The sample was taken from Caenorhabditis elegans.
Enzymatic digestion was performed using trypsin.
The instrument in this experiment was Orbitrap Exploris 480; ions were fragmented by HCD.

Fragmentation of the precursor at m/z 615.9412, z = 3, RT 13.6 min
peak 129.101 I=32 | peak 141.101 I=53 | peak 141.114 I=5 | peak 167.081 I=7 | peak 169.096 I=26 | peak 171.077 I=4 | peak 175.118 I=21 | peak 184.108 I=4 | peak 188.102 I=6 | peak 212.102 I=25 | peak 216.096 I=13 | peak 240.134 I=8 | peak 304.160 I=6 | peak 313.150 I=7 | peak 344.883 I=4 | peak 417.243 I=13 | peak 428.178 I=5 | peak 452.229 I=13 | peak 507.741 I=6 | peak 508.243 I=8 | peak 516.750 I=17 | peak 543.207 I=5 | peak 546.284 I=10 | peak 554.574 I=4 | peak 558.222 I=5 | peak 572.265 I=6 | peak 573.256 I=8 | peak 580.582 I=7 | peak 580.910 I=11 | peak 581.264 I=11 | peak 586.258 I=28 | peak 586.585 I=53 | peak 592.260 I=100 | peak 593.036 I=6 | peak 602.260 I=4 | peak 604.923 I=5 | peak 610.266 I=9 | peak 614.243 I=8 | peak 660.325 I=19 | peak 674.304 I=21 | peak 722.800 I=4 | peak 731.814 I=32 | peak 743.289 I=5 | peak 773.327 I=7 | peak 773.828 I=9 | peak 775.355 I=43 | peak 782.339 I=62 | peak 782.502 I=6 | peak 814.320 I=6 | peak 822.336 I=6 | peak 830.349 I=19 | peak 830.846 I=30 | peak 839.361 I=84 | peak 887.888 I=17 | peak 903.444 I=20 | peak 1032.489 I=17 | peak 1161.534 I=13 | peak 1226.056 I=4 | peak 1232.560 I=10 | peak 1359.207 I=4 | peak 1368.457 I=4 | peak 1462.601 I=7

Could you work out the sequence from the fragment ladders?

Given a precursor m/z of 615.9412 and a charge of 3+, the neutral mass equals 1844.802 Da.

y series, C-terminal residue first, counted from water plus a proton (19.018):
y1 175.118: +156.100 = R
y2 304.160: +129.042 = E
y3 417.243: +113.083 = L/I
y4 546.284: +129.041 = E
y5 660.325: +114.041 = N
y6 775.355: +115.030 = D
y7 903.444: +128.089 = K
y8 1032.489: +129.045 = E
y9 1161.534: +129.045 = E
y10 1232.560: +71.026 = A
y12 1462.601: +230.041 = tentatively D + D
Between the last y ion and the whole peptide (MH+): 383.21 = a gap of unknown composition

b series read N-terminus first; origin at a proton (1.007):
b2 169.096: +168.089 = a gap that may be A + P (this step gives no order)
b? 614.243: +445.147 = a gap of unknown composition
b? 814.320: +200.077 = a gap that may be A + E (this step gives no order)

Between the cleavages of b 169.096 and y 1462.601, by the precursor mass: 215.12 = a gap that may be K + S (this step gives no order)

Putting the steps together: (168.089 Da)(215.12 Da)(230.041 Da)AEEKDNELER. This is not a full sequence. Leu and Ile weigh the same, so both are written L.

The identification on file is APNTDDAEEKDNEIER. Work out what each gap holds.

- AP: calculated 168.090, observed 168.089
- NT: calculated 215.091, observed 215.12
- DD: calculated 230.054, observed 230.041
The whole peptide comes to 1844.802 Da, against 1844.802 measured.

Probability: 99%
Fragment assignments:
y1 175.118
y2 304.160
y3 417.243
y4 546.284
y5 660.325
y6 775.355
y7 903.444
y7++ 452.229
y8 1032.489
y8++ 516.750
y9 1161.534
y9++ 581.264
y10 1232.560
y11++ 674.304
y12 1462.601
y12++ 731.814
y13++ 782.339
y14++ 839.361
y15++ 887.888
y15+++ 592.260
b2 169.096
b6 614.243
b8 814.320
y8-H2O++ 507.741
y8-NH3++ 508.243
y9-H2O++ 572.265
y12-H2O++ 722.800
y13-H2O++ 773.327
y13-NH3++ 773.828
y14-H2O++ 830.349
y14-NH3++ 830.846
a2 141.101
p-NH3+++ 610.266
int(PN-CO) 184.108
int(NT-CO) 188.102
int(PN) 212.102
int(NT) 216.096
int(PNT) 313.150
int(PNTD) 428.178